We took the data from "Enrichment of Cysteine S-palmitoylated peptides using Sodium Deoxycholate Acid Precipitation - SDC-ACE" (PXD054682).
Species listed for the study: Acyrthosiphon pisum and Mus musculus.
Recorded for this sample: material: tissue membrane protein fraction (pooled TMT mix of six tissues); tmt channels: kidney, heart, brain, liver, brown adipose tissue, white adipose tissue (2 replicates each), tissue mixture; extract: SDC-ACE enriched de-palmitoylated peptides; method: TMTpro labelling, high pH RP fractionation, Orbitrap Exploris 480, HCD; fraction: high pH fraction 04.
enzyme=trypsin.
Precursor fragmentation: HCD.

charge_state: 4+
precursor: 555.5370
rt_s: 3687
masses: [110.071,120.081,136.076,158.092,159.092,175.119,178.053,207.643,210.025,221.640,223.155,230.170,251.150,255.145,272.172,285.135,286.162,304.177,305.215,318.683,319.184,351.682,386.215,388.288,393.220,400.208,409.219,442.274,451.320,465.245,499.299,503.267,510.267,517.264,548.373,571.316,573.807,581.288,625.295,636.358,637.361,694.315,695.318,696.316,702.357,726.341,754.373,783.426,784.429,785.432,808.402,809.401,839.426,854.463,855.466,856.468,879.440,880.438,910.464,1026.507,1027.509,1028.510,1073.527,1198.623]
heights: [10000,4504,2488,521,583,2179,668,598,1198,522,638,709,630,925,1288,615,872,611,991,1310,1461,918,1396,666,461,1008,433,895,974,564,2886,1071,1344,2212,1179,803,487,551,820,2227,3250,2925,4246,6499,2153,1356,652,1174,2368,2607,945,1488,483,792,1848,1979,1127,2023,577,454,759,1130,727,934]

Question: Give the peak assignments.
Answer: 110.071 -> imm(H), 136.076 -> imm(Y), 158.092 -> y1-NH3, 175.119 -> y1, 221.640 -> b1++, 286.162 -> b2++, 305.215 -> cleaved tag, 351.682 -> b3++, 400.208 -> b4++, 409.219 -> y3, 442.274 -> b1, 510.267 -> y4, 517.264 -> b6++, 571.316 -> b2, 573.807 -> b7++, 625.295 -> y5, 702.357 -> b3, 726.341 -> y6, 839.426 -> y7, 910.464 -> y8, 1073.527 -> y9

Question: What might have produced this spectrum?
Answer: [TMTpro]-HEMPPHIYAITDTAYR (confidence 99%)
Looks chimeric with: [TMTpro]-C[Carbamidomethyl]GGDIAFHLNPR (3+, m/z 554.29): 272.172 -> y2, 386.215 -> y3, 499.299 -> y4, 636.358 -> y5, 694.315 -> b4, 783.426 -> y6, 854.463 -> y7